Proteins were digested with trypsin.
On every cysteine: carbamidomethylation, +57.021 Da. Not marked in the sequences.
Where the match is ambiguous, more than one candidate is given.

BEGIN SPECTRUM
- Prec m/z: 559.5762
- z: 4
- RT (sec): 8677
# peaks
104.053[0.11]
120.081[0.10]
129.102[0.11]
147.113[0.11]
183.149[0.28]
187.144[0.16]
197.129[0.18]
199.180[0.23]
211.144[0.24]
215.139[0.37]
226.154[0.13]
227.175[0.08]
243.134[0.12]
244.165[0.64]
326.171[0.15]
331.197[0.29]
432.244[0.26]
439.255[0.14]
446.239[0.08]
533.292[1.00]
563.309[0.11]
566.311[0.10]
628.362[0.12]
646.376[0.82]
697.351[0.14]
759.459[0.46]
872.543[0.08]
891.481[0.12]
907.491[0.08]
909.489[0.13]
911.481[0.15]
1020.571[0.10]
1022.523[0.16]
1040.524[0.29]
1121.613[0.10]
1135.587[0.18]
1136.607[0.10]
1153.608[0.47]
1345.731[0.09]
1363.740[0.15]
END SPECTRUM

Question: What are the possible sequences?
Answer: {"ELTLMALHMIPLILLTTSPK": "firm, 99%"}

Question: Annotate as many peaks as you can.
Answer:
104.053	imm. M
129.102	y1-H2O
147.113	y1
183.149	int. IP-CO
199.180	int. LI-CO
211.144	int. IP
215.139	a2
226.154	y2-H2O
227.175	int. LI
243.134	b2
244.165	y2
326.171	b3-H2O
331.197	y3
432.244	y4
439.255	b4-H2O
446.239	b8-H2O²⁺
533.292	y5
628.362	y6-H2O
646.376	y6
759.459	y7
872.543	y8
891.481	b8-H2O
909.489	b8
1022.523	b9-H2O
1040.524	b9
1135.587	b10-H2O
1153.608	b10
1345.731	b12-H2O
1363.740	b12

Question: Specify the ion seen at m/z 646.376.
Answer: At m/z 646.376: y6, corresponding to the last 6 residues (LTTSPK), charge 1+.

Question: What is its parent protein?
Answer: NADH-ubiquinone oxidoreductase chain 4 (Mtnd4, P03911), residues 433 to 452; number of other genes with the same peptide: 1.

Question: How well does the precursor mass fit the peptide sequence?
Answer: The computed m/z is 559.5768; the error is therefore -1.1 ppm.